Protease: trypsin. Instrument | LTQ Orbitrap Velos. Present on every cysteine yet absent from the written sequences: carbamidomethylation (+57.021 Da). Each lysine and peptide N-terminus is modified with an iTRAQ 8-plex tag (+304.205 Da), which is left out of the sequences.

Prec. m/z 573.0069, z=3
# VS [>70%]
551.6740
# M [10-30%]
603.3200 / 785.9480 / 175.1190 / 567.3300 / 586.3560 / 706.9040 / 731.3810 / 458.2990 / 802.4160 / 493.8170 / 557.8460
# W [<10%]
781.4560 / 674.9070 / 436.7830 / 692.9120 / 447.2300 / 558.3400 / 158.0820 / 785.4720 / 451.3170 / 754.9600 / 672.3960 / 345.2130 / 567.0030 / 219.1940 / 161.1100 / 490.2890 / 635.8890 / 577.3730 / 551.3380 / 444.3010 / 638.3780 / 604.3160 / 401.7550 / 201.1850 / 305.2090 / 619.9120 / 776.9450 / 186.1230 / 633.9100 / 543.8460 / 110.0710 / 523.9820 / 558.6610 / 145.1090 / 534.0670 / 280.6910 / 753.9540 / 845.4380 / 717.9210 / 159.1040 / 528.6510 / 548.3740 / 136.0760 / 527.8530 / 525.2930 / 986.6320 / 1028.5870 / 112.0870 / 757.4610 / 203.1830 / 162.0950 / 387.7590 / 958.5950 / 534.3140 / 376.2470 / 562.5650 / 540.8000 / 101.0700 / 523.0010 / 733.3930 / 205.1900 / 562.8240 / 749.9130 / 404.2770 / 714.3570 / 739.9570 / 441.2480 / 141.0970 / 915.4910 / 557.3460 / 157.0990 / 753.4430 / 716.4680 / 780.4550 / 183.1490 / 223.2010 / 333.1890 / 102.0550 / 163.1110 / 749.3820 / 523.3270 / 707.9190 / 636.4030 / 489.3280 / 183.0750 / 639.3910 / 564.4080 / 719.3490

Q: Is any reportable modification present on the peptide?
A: No.

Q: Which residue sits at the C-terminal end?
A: The residue is arginine (R).

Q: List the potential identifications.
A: VRELLAQGVNTGR
ID confidence: 99%

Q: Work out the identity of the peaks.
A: 603.3200 y(6), 175.1190 y(1), 567.3300 p-NH3 3+, 586.3560 b(8) 2+, 731.3810 y(7), 458.2990 b(5) 2+, 802.4160 y(8), 493.8170 b(6) 2+, 557.8460 b(7) 2+, 692.9120 b(10) 2+, 447.2300 y(4), 785.4720 b(4)-NH3, 672.3960 b(3)-NH3, 345.2130 b(3) 2+, 567.0030 p-H2O 3+, 635.8890 b(9) 2+, 401.7550 b(4) 2+, 305.2090 cleaved tag, 280.6910 b(2) 2+, 986.6320 b(6), 1028.5870 y(10), 112.0870 imm(R-NH3), 101.0700 imm(Q), 404.2770 b(1), 714.3570 y(7)-NH3, 915.4910 y(9), 333.1890 y(3), 102.0550 imm(E)

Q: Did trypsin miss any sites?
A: The sequence shows 1: after R2.

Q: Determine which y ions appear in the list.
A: y1, y3, y4, y6, y7, y8, y9 and y10.

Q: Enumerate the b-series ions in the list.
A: b1, b2, b3, b4, b5, b6, b7, b8, b9 and b10.